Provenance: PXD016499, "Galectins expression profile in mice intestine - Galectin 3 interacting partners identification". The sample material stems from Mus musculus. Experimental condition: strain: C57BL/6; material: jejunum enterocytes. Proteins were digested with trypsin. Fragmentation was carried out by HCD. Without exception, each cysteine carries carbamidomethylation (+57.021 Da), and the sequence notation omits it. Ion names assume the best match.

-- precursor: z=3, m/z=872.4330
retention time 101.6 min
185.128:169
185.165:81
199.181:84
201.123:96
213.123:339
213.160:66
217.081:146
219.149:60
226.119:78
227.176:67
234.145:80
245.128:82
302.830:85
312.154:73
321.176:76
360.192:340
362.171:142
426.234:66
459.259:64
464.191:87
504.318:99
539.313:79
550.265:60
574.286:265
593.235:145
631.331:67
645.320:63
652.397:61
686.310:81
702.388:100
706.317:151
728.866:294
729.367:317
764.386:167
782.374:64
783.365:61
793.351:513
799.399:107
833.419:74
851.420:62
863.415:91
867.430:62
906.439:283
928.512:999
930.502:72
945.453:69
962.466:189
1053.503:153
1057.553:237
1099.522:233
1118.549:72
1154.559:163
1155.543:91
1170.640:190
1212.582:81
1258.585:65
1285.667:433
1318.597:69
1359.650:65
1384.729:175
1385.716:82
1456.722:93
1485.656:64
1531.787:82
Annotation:
y3 +ECR	464.19
y4 +E	593.24
y5 +L	706.32
y6 +S	793.35
y7 +I	906.44
y8 +F	1053.50
y9 +T	1154.56
y12 +DSE	1485.66
b2 +IL	227.18
b6	652.40
a2	199.18
Best hit: ILPQTVLYMADSETFISLEECR (fairly high)
PTMs: only the fixed ones | Mass error: +4.3 ppm | Intensity explained: 19% | Stretches of unproven order: P3-V6, L7-A10, D11-E13, E20-R22